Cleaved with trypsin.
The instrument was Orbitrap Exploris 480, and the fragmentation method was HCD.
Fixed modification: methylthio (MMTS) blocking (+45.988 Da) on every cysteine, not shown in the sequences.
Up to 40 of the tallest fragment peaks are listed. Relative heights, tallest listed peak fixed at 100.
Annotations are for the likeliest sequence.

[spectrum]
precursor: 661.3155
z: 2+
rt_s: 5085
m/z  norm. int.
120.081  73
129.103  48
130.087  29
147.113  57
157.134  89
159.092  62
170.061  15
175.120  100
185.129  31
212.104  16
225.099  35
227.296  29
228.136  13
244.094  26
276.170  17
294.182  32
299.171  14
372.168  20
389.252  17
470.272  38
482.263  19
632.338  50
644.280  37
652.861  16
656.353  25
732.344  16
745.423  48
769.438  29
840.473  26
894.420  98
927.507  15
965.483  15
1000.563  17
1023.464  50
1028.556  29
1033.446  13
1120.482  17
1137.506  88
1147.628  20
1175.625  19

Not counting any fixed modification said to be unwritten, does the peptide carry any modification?
No, none to report.

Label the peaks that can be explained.
y1 +R (175.120); y2 +T (276.170); y3 +I (389.252); y5 +NE (632.338); y6 +L (745.423); y7 +C (894.420); y8 +E (1023.464); y9 +N (1137.506); b2 +AL (185.129); b3 +N (299.171); y9-NH3 (1120.482); a2 (157.134); int LN (228.136); int NE (244.094)

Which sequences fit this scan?
ALNECLNEITR
Posterior probability: 0.99
Competing matches: none

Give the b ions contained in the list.
b2 and b3.